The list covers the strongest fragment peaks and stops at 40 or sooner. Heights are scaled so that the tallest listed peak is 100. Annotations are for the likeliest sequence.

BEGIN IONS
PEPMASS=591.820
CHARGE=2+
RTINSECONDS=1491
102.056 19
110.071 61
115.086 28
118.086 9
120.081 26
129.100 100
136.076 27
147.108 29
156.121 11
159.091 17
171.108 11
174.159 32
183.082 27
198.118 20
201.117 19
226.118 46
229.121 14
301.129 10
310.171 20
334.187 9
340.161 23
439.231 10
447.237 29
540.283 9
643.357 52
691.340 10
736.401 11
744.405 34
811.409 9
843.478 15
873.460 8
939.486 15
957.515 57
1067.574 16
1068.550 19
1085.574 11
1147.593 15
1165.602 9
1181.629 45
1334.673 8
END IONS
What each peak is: 110.071 is immonium H, 957.515 is y8, 643.357 is y5, 226.118 is b2, 744.405 is y6, 447.237 is y3, 136.076 is immonium Y, 340.161 is b3, 1068.550 is y9-NH3, 1067.574 is y9-H2O, 843.478 is y7, 736.401 is b7, 1085.574 is y9, 301.129 is internal-HY, 439.231 is b4, 334.187 is internal-PVH, 540.283 is b5, 873.460 is b8
Proposed peptide: PQNVTPVHYK, 0.99
Mods: none
Molecular formula: C54H83N15O15
Cleavages seen: 7 of 9
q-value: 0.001
Specificity: one end was not made by the enzyme

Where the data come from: The enzyme used for digestion was trypsin.